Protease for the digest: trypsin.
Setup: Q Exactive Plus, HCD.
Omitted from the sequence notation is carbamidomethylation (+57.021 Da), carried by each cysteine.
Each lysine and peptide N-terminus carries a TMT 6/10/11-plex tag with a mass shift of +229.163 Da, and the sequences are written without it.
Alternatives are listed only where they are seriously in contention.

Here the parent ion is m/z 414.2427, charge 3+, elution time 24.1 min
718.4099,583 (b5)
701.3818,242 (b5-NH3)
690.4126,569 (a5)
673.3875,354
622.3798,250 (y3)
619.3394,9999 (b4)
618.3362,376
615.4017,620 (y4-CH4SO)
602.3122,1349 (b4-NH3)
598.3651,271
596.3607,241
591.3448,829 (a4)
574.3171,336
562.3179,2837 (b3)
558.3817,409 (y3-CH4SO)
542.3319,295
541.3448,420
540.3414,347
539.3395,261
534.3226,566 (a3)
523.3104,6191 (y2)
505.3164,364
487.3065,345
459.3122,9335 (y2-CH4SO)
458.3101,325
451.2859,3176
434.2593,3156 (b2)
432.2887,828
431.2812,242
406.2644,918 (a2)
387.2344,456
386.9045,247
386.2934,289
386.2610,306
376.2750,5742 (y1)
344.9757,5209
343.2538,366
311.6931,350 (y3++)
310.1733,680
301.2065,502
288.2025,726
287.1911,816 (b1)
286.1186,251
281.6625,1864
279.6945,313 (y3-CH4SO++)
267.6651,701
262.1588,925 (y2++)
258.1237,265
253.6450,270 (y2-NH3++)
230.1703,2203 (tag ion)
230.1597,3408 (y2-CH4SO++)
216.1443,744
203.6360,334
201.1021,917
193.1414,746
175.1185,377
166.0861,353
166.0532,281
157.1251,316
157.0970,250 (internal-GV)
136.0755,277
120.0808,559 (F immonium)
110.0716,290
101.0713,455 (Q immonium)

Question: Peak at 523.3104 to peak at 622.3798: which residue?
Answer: A residue mass of 99.0684, that of valine (V), matches the observed gap of 99.0694.

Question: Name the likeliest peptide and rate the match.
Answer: GFQGVM[+15.9949]K (confidence 99%)

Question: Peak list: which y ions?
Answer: y1, y2 and y3.